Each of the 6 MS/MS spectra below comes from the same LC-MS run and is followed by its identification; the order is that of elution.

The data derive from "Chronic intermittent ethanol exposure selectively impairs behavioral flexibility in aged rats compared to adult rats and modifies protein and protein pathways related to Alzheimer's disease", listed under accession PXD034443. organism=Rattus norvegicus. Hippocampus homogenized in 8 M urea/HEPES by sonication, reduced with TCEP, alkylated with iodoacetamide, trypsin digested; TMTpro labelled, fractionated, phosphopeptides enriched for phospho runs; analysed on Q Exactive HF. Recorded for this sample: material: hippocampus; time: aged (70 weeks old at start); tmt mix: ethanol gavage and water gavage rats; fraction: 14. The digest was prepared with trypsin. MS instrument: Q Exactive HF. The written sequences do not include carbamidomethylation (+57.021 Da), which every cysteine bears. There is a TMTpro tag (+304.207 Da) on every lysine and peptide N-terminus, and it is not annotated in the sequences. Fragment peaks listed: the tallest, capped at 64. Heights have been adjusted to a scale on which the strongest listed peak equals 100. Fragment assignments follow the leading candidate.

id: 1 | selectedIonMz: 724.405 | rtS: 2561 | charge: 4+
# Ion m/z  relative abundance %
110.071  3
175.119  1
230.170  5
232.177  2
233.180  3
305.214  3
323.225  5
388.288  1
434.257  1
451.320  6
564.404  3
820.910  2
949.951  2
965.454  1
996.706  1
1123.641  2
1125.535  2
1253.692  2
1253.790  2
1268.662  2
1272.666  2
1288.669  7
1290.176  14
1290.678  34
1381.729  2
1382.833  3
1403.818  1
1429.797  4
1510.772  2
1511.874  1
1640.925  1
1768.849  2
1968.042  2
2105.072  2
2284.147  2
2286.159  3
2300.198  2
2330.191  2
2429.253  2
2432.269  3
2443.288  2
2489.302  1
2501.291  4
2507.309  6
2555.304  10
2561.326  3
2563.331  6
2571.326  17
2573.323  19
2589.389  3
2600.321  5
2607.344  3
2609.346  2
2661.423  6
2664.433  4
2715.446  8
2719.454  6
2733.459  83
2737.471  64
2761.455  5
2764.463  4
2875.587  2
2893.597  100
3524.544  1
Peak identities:
y1: 451.32
y2: 564.40
y3: 996.71
b1: 434.26
b5: 1253.69
b8++: 820.91
b10++: 949.95
cleaved tag: 305.21
Peptide: EEKEEEEEEEKLK (0.90)
Modifications: only the fixed ones
Intensity explained: 4%
Observed mass: 2893.591 Da

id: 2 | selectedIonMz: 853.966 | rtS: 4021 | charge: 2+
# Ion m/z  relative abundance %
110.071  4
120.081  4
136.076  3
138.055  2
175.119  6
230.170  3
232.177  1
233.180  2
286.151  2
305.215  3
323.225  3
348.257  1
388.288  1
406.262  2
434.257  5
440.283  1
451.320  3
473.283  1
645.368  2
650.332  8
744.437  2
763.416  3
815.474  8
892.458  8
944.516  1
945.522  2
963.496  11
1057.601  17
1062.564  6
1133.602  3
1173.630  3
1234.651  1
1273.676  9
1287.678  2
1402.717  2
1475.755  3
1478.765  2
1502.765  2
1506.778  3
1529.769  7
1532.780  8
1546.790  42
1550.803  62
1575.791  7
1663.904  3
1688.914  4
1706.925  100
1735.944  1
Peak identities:
y1: 175.12
y4: 473.28
y6: 645.37
y7: 744.44
y8: 815.47
y9: 944.52
y10: 1057.60
y12: 1273.68
b1: 434.26
b3: 650.33
b4: 763.42
b5: 892.46
b6: 963.50
b7: 1062.56
b8: 1133.60
b9: 1234.65
y2-NH3: 286.15
b10-H2O: 1287.68
a1: 406.26
parent: 1706.93
cleaved tag: 305.22
y9 iso1: 945.52
Peptide: ETDLEAVATAVQR (0.99)
Modifications: only the fixed ones
Intensity explained: 53%
Observed mass: 1705.917 Da

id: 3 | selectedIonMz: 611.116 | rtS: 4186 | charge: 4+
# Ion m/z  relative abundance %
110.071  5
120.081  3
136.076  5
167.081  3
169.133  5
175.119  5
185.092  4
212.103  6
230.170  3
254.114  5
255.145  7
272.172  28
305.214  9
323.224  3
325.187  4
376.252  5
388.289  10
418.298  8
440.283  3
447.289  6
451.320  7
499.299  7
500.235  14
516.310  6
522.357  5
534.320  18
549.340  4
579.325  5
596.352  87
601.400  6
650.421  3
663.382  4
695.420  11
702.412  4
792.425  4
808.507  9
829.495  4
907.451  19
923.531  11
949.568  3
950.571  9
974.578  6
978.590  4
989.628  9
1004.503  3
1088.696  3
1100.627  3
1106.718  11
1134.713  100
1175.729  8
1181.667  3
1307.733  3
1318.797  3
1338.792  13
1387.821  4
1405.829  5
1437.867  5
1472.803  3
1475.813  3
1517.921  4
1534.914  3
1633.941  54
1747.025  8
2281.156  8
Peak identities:
y1: 175.12
y2: 272.17
y4: 499.30
y5: 596.35
y6: 695.42
y7: 808.51
y8: 923.53
y12: 1307.73
b1: 376.25
b2: 447.29
b3: 534.32
b5: 702.41
b6: 1134.71
b8: 1318.80
b9: 1405.83
b11: 1633.94
b12: 1747.03
y2-NH3: 255.15
y5-NH3: 579.33
b3-H2O: 516.31
b9-H2O: 1387.82
a6: 1106.72
SP-H2O internal: 167.08
SP internal: 185.09
PN internal: 212.10
PNL internal: 325.19
PSSLD internal: 500.24
PAK internal: 601.40
cleaved tag: 305.21
Peptide: AASPAKPSSLDLVPNLPR (0.99)
Modifications: only the fixed ones
Intensity explained: 70%
Observed mass: 2440.435 Da

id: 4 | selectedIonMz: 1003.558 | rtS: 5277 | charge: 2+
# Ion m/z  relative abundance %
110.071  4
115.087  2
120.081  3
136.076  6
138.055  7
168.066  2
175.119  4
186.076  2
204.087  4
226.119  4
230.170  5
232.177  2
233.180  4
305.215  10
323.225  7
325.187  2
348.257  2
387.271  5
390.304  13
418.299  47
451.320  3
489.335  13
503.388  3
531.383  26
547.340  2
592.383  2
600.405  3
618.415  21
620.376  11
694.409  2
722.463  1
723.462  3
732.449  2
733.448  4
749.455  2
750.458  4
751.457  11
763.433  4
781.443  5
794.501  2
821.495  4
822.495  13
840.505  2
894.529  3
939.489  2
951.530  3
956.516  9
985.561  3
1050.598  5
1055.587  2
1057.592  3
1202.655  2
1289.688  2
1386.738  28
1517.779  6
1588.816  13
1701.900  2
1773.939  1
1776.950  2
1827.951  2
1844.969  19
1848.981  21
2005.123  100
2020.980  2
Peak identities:
y1: 175.12
y3: 387.27
y8: 956.52
y9: 1055.59
y10: 1202.66
y11: 1289.69
y12: 1386.74
y13: 1517.78
y14: 1588.82
b1: 418.30
b2: 489.34
b3: 620.38
b6: 951.53
b7: 1050.60
y8-NH3: 939.49
a1: 390.30
a3: 592.38
imm F: 120.08
cleaved tag: 305.22
Peptide: IAMPSFVPTQQDVLR (0.99)
Modifications: only the fixed ones
Intensity explained: 36%
Observed mass: 2005.101 Da

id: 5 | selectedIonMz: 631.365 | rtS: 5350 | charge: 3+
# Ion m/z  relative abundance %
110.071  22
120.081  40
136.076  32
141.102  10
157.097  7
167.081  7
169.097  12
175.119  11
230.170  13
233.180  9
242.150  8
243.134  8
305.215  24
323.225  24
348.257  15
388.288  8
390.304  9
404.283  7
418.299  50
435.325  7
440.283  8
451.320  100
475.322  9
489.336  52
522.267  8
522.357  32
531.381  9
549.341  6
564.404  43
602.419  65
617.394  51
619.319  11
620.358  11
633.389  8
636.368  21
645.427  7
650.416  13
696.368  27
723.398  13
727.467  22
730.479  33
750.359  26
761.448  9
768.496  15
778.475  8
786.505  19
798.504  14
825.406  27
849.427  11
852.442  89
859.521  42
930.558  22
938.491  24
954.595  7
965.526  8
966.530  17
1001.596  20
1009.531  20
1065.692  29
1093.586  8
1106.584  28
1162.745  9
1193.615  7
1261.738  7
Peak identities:
y1: 175.12
y6: 696.37
y7: 825.41
y8: 938.49
y9: 1009.53
y10: 1106.58
y11: 1193.62
b1: 418.30
b2: 489.34
b3: 602.42
b5: 786.51
b7: 954.60
b5-H2O: 768.50
a1: 390.30
imm Y: 136.08
cleaved tag: 305.22
Peptide: LALPSPALEYTLGSR (0.99)
Modifications: only the fixed ones
Intensity explained: 31%
Observed mass: 1891.073 Da

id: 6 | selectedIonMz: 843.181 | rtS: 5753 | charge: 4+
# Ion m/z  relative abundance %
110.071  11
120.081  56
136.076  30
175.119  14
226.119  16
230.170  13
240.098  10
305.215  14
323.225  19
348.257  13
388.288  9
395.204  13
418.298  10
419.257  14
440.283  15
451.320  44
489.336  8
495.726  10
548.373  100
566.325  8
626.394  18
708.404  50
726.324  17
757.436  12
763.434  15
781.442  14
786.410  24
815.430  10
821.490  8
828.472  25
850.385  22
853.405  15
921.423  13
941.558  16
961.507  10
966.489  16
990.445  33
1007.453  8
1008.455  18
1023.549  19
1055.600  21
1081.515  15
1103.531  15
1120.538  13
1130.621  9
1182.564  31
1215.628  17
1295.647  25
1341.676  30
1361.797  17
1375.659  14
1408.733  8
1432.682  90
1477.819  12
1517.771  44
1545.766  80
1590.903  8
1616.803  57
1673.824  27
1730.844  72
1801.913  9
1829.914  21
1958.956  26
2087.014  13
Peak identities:
y1: 451.32
y2: 548.37
y3: 708.40
y4: 821.49
y6: 1023.55
b2: 489.34
b3: 626.39
b4: 757.44
b5: 828.47
b6: 941.56
b7: 1055.60
b8: 1215.63
b9: 1375.66
b10: 1432.68
b11: 1545.77
b12: 1616.80
b13: 1673.82
b14: 1730.84
b15: 1829.91
b16: 1958.96
b17: 2087.01
a1: 348.26
a11: 1517.77
a15: 1801.91
imm H: 110.07
imm F: 120.08
cleaved tag: 305.22
Peptide: AIHMALNCCGIAGGVEQFISDICPK (0.98)
Modifications: only the fixed ones
Intensity explained: 60%
Observed mass: 3368.695 Da
Likely also present: GGSDNDASLIITDLTLEDYGR/3 at m/z 843.76, with y1 175.12, y3 395.20, b2 419.26, b6 850.39, y7 853.41, b7 921.42, y8 966.49, b8 1008.46, y9 1081.52, y10 1182.56, y11 1295.65, y12 1408.73